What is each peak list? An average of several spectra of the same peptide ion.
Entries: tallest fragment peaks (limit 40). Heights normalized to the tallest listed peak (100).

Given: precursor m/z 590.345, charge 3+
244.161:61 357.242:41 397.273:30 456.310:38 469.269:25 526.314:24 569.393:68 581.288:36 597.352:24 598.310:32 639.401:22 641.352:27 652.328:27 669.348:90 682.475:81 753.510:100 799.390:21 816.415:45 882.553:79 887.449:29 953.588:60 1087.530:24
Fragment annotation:
y2 +PK 244.16
y3 +I 357.24
y4 +V 456.31
y5 +L 569.39
y6 +L 682.48
y7 +A 753.51
y8 +E 882.55
y9 +A 953.59
b5 469.27
b6 +E 598.31
b7 +A 669.35
b8 +F 816.42
b9 +A 887.45
b11 +EA 1087.53
b6-NH3 581.29
b8-NH3 799.39
a7 641.35
int ALLV 397.27
Ranking: {"AQLGVEAFAEALLVIPK": "high, 99%"}
PTMs: none
Backbone bonds with an ion: 11 of 16
Order not fixed by the main ion series: A1-V5, P16-K17

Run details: Sample from Zea mays. Fragmentation | CID.